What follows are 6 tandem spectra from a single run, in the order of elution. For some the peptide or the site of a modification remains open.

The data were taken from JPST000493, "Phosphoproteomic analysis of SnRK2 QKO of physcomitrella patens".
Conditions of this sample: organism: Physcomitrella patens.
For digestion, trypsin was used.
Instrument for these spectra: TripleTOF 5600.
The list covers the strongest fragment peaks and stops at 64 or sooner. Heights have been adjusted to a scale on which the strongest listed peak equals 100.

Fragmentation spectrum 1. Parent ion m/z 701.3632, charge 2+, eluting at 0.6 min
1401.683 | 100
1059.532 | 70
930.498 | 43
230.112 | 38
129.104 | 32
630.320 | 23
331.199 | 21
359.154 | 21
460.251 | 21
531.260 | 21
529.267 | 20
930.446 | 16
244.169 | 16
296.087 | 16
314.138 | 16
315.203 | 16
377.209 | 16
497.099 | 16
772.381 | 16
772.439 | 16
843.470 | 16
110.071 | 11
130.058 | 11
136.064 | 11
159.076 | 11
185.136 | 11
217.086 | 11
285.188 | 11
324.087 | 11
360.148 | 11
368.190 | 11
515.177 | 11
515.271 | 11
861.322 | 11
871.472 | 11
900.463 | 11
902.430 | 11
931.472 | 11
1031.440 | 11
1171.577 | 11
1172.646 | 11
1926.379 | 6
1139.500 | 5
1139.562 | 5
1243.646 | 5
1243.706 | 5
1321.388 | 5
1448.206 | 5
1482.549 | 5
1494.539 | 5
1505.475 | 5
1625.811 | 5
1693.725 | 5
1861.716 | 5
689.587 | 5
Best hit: SAAIESAAAVAESPK
Posterior probability: 99%
Cleavage: one end was not made by the enzyme
Marked peaks:
1401.683 | 100 [?]
1059.532 | 70 [y(11)]
930.498 | 43 [y(10)]
230.112 | 38 [b(3)]
129.104 | 32 [y(1)-H2O]
630.320 | 23 [b(7)]
331.199 | 21 [y(3)]
359.154 | 21 [int ESAA]
460.251 | 21 [?]
531.260 | 21 [?]
529.267 | 20 [?]
930.446 | 16 [?]
244.169 | 16 [y(2)]
296.087 | 16 [?]
314.138 | 16 [?]
315.203 | 16 [?]
377.209 | 16 [?]
497.099 | 16 [?]
772.381 | 16 [b(9)]
772.439 | 16 [?]
843.470 | 16 [y(9)]
110.071 | 11 [?]
130.058 | 11 [?]
136.064 | 11 [?]
159.076 | 11 [b(2)]
185.136 | 11 [?]
217.086 | 11 [?]
285.188 | 11 [?]
324.087 | 11 [?]
360.148 | 11 [?]
368.190 | 11 [?]
515.177 | 11 [?]
515.271 | 11 [?]
861.322 | 11 [?]
871.472 | 11 [?]
900.463 | 11 [?]
902.430 | 11 [?]
931.472 | 11 [?]
1031.440 | 11 [?]
1171.577 | 11 [?]
1172.646 | 11 [?]
1926.379 | 6 [?]
1139.500 | 5 [?]
1139.562 | 5 [?]
1243.646 | 5 [y(13)]
1243.706 | 5 [?]
1321.388 | 5 [?]
1448.206 | 5 [?]
1482.549 | 5 [?]
1494.539 | 5 [?]
1505.475 | 5 [?]
1625.811 | 5 [?]
1693.725 | 5 [?]
1861.716 | 5 [?]
689.587 | 5 [?]

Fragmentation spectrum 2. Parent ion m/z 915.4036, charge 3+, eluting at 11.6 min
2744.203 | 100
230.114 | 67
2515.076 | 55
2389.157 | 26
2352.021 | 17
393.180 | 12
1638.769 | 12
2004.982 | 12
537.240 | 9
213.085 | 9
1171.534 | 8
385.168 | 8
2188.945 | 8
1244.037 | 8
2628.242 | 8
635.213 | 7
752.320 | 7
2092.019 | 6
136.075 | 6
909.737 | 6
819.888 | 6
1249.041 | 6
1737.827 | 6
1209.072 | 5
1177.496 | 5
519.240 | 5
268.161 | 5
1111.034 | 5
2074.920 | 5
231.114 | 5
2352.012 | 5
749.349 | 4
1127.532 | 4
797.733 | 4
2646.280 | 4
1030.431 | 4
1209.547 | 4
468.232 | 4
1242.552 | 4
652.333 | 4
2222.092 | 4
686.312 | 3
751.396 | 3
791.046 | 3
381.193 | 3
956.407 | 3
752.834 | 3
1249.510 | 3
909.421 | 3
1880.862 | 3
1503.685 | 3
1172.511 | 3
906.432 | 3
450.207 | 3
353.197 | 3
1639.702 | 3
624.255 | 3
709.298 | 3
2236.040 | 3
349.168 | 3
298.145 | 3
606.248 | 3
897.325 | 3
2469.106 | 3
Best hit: TAAHSS(ph)PPRGPSYNPSTGGTANYYPN
Posterior probability: 45%
Not ruled out: TAAHS(ph)SPPRGPSYNPSTGGTANYYPN (prob. 20%); TAAHSSPPRGPSY(ph)NPSTGGTANYYPN (prob. 5%)
The fragments leave the site open.
Marked peaks, taking the likeliest candidate:
2744.203 | 100 [?]
230.114 | 67 [y(2)]
2515.076 | 55 [b(24)]
2389.157 | 26 [?]
2352.021 | 17 [?]
393.180 | 12 [y(3)]
1638.769 | 12 [?]
2004.982 | 12 [?]
537.240 | 9 [b(6)-H3PO4]
213.085 | 9 [y(2)-NH3]
1171.534 | 8 [?]
385.168 | 8 [?]
2188.945 | 8 [b(22)]
1244.037 | 8 [?]
2628.242 | 8 [?]
635.213 | 7 [b(6)]
752.320 | 7 [b(14)++]
2092.019 | 6 [?]
136.075 | 6 [imm. Y]
909.737 | 6 [prec-NH3+++]
819.888 | 6 [?]
1249.041 | 6 [b(24)-H2O++]
1737.827 | 6 [?]
1209.072 | 5 [b(24)-H3PO4++]
1177.496 | 5 [?]
519.240 | 5 [?]
268.161 | 5 [?]
1111.034 | 5 [?]
2074.920 | 5 [b(21)]
231.114 | 5 [?]
2352.012 | 5 [b(23)]
749.349 | 4 [?]
1127.532 | 4 [b(23)-H3PO4++]
797.733 | 4 [?]
2646.280 | 4 [?]
1030.431 | 4 [?]
1209.547 | 4 [?]
468.232 | 4 [?]
1242.552 | 4 [?]
652.333 | 4 [?]
2222.092 | 4 [?]
686.312 | 3 [?]
751.396 | 3 [?]
791.046 | 3 [?]
381.193 | 3 [b(4)]
956.407 | 3 [y(9)]
752.834 | 3 [?]
1249.510 | 3 [b(24)-NH3++]
909.421 | 3 [?]
1880.862 | 3 [?]
1503.685 | 3 [?]
1172.511 | 3 [?]
906.432 | 3 [?]
450.207 | 3 [b(5)-H2O]
353.197 | 3 [a(4)]
1639.702 | 3 [?]
624.255 | 3 [?]
709.298 | 3 [?]
2236.040 | 3 [?]
349.168 | 3 [?]
298.145 | 3 [?]
606.248 | 3 [?]
897.325 | 3 [?]
2469.106 | 3 [?]

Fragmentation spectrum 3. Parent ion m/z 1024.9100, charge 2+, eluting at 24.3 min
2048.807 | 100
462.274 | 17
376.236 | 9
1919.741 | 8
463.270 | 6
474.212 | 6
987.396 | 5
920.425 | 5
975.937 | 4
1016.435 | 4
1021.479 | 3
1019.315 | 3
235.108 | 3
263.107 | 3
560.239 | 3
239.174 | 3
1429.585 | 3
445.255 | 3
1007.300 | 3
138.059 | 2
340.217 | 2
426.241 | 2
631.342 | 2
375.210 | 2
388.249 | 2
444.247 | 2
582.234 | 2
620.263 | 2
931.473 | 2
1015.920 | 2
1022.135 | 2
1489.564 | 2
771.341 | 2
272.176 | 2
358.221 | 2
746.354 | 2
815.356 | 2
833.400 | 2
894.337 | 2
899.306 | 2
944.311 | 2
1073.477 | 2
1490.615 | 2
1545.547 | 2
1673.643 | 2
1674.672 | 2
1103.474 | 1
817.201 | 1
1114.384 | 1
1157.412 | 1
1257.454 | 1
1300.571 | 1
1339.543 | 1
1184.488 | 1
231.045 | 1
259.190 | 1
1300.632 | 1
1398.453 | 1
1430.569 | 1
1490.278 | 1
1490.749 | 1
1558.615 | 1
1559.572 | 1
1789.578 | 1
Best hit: DFLDEC(gsh)TSSDDQQLK
Posterior probability: 40%
Marked peaks:
2048.807 | 100 [prec]
462.274 | 17 [?]
376.236 | 9 [?]
1919.741 | 8 [?]
463.270 | 6 [?]
474.212 | 6 [?]
987.396 | 5 [?]
920.425 | 5 [y(8)]
975.937 | 4 [?]
1016.435 | 4 [?]
1021.479 | 3 [y(9)]
1019.315 | 3 [?]
235.108 | 3 [a(2)]
263.107 | 3 [b(2)]
560.239 | 3 [?]
239.174 | 3 [?]
1429.585 | 3 [y(10)]
445.255 | 3 [?]
1007.300 | 3 [?]
138.059 | 2 [?]
340.217 | 2 [?]
426.241 | 2 [?]
631.342 | 2 [y(5)]
375.210 | 2 [?]
388.249 | 2 [y(3)]
444.247 | 2 [?]
582.234 | 2 [?]
620.263 | 2 [b(5)]
931.473 | 2 [?]
1015.920 | 2 [prec-H2O++]
1022.135 | 2 [?]
1489.564 | 2 [?]
771.341 | 2 [?]
272.176 | 2 [?]
358.221 | 2 [?]
746.354 | 2 [y(6)]
815.356 | 2 [?]
833.400 | 2 [y(7)]
894.337 | 2 [?]
899.306 | 2 [?]
944.311 | 2 [?]
1073.477 | 2 [?]
1490.615 | 2 [?]
1545.547 | 2 [?]
1673.643 | 2 [y(12)]
1674.672 | 2 [?]
1103.474 | 1 [?]
817.201 | 1 [?]
1114.384 | 1 [?]
1157.412 | 1 [?]
1257.454 | 1 [?]
1300.571 | 1 [?]
1339.543 | 1 [?]
1184.488 | 1 [?]
231.045 | 1 [?]
259.190 | 1 [?]
1300.632 | 1 [?]
1398.453 | 1 [?]
1430.569 | 1 [?]
1490.278 | 1 [?]
1490.749 | 1 [?]
1558.615 | 1 [y(11)]
1559.572 | 1 [?]
1789.578 | 1 [?]

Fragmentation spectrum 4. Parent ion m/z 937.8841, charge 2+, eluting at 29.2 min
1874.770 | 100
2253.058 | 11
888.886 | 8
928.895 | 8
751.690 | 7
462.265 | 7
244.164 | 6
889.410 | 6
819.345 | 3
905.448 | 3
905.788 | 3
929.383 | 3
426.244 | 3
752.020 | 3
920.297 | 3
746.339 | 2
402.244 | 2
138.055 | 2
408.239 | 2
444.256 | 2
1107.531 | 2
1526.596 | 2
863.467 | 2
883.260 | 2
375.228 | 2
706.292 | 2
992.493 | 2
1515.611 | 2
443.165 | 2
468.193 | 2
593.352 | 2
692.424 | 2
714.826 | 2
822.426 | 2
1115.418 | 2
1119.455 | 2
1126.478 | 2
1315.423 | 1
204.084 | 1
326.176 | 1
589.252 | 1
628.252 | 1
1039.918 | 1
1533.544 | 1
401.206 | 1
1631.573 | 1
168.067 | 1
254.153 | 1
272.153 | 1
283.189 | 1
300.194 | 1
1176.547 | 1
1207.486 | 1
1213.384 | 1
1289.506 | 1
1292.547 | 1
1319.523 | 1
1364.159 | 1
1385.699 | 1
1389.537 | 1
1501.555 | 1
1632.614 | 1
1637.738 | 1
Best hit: GSGFHS(ph)DDESNIFSAPK
Posterior probability: 85%
Marked peaks:
1874.770 | 100 [?]
2253.058 | 11 [?]
888.886 | 8 [prec-H3PO4++]
928.895 | 8 [prec-H2O++]
751.690 | 7 [?]
462.265 | 7 [?]
244.164 | 6 [y(2)]
889.410 | 6 [?]
819.345 | 3 [?]
905.448 | 3 [?]
905.788 | 3 [?]
929.383 | 3 [prec-NH3++]
426.244 | 3 [?]
752.020 | 3 [?]
920.297 | 3 [?]
746.339 | 2 [?]
402.244 | 2 [?]
138.055 | 2 [?]
408.239 | 2 [?]
444.256 | 2 [?]
1107.531 | 2 [y(10)]
1526.596 | 2 [y(13)]
863.467 | 2 [y(8)]
883.260 | 2 [b(8)]
375.228 | 2 [?]
706.292 | 2 [?]
992.493 | 2 [y(9)]
1515.611 | 2 [?]
443.165 | 2 [?]
468.193 | 2 [b(5)-H2O]
593.352 | 2 [?]
692.424 | 2 [?]
714.826 | 2 [y(13)-H3PO4++]
822.426 | 2 [?]
1115.418 | 2 [b(11)-H3PO4]
1119.455 | 2 [?]
1126.478 | 2 [?]
1315.423 | 1 [?]
204.084 | 1 [?]
326.176 | 1 [?]
589.252 | 1 [?]
628.252 | 1 [?]
1039.918 | 1 [?]
1533.544 | 1 [?]
401.206 | 1 [?]
1631.573 | 1 [b(15)]
168.067 | 1 [?]
254.153 | 1 [?]
272.153 | 1 [?]
283.189 | 1 [?]
300.194 | 1 [?]
1176.547 | 1 [?]
1207.486 | 1 [?]
1213.384 | 1 [b(11)]
1289.506 | 1 [?]
1292.547 | 1 [?]
1319.523 | 1 [?]
1364.159 | 1 [?]
1385.699 | 1 [?]
1389.537 | 1 [y(12)]
1501.555 | 1 [?]
1632.614 | 1 [?]
1637.738 | 1 [?]

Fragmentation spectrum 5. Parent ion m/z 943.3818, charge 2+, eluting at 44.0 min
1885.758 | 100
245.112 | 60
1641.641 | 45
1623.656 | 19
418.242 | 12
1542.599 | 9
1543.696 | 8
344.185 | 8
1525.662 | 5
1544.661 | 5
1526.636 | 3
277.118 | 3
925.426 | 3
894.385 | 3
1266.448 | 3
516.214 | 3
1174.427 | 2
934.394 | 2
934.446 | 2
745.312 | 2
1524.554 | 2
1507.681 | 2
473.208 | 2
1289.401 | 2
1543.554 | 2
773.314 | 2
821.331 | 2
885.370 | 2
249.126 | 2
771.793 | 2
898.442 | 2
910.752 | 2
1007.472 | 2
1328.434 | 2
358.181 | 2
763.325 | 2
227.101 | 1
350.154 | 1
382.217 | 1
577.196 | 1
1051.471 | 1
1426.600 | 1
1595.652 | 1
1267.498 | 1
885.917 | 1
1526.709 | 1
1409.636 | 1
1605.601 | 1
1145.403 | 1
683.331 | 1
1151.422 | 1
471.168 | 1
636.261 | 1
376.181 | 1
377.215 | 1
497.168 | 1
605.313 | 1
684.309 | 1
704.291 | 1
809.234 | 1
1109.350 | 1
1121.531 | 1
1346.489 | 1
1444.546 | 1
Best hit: EFVDYS(ph)SEHDGPVVPE
Posterior probability: 25%
Not ruled out: EFVDYSS(ph)EHDGPVVPE (prob. 15%); EFVDY(ph)SSEHDGPVVPE (prob. 15%)
The fragments leave the site open.
Marked peaks, taking the likeliest candidate:
1885.758 | 100 [prec]
245.112 | 60 [y(2)]
1641.641 | 45 [b(14)]
1623.656 | 19 [b(14)-H2O]
418.242 | 12 [?]
1542.599 | 9 [b(13)]
1543.696 | 8 [b(14)-H3PO4]
344.185 | 8 [y(3)]
1525.662 | 5 [?]
1544.661 | 5 [?]
1526.636 | 3 [?]
277.118 | 3 [b(2)]
925.426 | 3 [?]
894.385 | 3 [prec-H3PO4++]
1266.448 | 3 [?]
516.214 | 3 [?]
1174.427 | 2 [b(9)]
934.394 | 2 [?]
934.446 | 2 [?]
745.312 | 2 [?]
1524.554 | 2 [b(13)-H2O]
1507.681 | 2 [?]
473.208 | 2 [b(4)-H2O]
1289.401 | 2 [?]
1543.554 | 2 [?]
773.314 | 2 [?]
821.331 | 2 [b(14)++]
885.370 | 2 [?]
249.126 | 2 [a(2)]
771.793 | 2 [b(13)++]
898.442 | 2 [?]
910.752 | 2 [?]
1007.472 | 2 [?]
1328.434 | 2 [b(11)-H2O]
358.181 | 2 [b(3)-H2O]
763.325 | 2 [?]
227.101 | 1 [y(2)-H2O]
350.154 | 1 [?]
382.217 | 1 [?]
577.196 | 1 [?]
1051.471 | 1 [?]
1426.600 | 1 [?]
1595.652 | 1 [?]
1267.498 | 1 [?]
885.917 | 1 [?]
1526.709 | 1 [?]
1409.636 | 1 [?]
1605.601 | 1 [?]
1145.403 | 1 [?]
683.331 | 1 [?]
1151.422 | 1 [?]
471.168 | 1 [?]
636.261 | 1 [b(5)-H2O]
376.181 | 1 [b(3)]
377.215 | 1 [?]
497.168 | 1 [?]
605.313 | 1 [?]
684.309 | 1 [?]
704.291 | 1 [?]
809.234 | 1 [?]
1109.350 | 1 [?]
1121.531 | 1 [?]
1346.489 | 1 [?]
1444.546 | 1 [?]

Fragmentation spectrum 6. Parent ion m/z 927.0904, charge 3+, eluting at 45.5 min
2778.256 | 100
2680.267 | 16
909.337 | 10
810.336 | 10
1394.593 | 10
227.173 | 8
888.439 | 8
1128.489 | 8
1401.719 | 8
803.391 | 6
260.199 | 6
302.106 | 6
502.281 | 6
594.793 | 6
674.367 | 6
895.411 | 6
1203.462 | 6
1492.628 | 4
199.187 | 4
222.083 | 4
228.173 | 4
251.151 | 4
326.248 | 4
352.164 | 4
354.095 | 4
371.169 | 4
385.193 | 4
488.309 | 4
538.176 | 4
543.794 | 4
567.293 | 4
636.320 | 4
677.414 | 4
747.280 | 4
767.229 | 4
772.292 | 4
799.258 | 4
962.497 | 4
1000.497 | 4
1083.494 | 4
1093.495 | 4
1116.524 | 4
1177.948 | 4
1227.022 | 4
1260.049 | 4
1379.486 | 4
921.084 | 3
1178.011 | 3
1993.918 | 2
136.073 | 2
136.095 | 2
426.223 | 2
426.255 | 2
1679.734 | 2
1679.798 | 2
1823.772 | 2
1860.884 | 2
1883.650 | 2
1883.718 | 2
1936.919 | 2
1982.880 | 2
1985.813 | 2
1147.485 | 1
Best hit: LLVVHDGQSHTVDYES(ph)DEGEDILK with an M+1 precursor
Posterior probability: 85%
Marked peaks:
2778.256 | 100 [?]
2680.267 | 16 [?]
909.337 | 10 [?]
810.336 | 10 [?]
1394.593 | 10 [y(12)-H3PO4]
227.173 | 8 [b(2)]
888.439 | 8 [?]
1128.489 | 8 [y(20)-H3PO4++]
1401.719 | 8 [b(13)]
803.391 | 6 [?]
260.199 | 6 [y(2)]
302.106 | 6 [?]
502.281 | 6 [?]
594.793 | 6 [?]
674.367 | 6 [y(6)]
895.411 | 6 [?]
1203.462 | 6 [?]
1492.628 | 4 [?]
199.187 | 4 [?]
222.083 | 4 [?]
228.173 | 4 [?]
251.151 | 4 [?]
326.248 | 4 [b(3)]
352.164 | 4 [int VHD]
354.095 | 4 [?]
371.169 | 4 [?]
385.193 | 4 [?]
488.309 | 4 [y(4)]
538.176 | 4 [?]
543.794 | 4 [b(10)++]
567.293 | 4 [?]
636.320 | 4 [?]
677.414 | 4 [b(6)]
747.280 | 4 [?]
767.229 | 4 [?]
772.292 | 4 [?]
799.258 | 4 [?]
962.497 | 4 [?]
1000.497 | 4 [?]
1083.494 | 4 [?]
1093.495 | 4 [?]
1116.524 | 4 [y(10)-H3PO4]
1177.948 | 4 [?]
1227.022 | 4 [y(21)++]
1260.049 | 4 [b(22)++]
1379.486 | 4 [?]
921.084 | 3 [prec-NH3+++]
1178.011 | 3 [y(21)-H3PO4++]
1993.918 | 2 [?]
136.073 | 2 [imm. Y]
136.095 | 2 [?]
426.223 | 2 [?]
426.255 | 2 [?]
1679.734 | 2 [?]
1679.798 | 2 [?]
1823.772 | 2 [?]
1860.884 | 2 [?]
1883.650 | 2 [?]
1883.718 | 2 [?]
1936.919 | 2 [?]
1982.880 | 2 [?]
1985.813 | 2 [?]
1147.485 | 1 [?]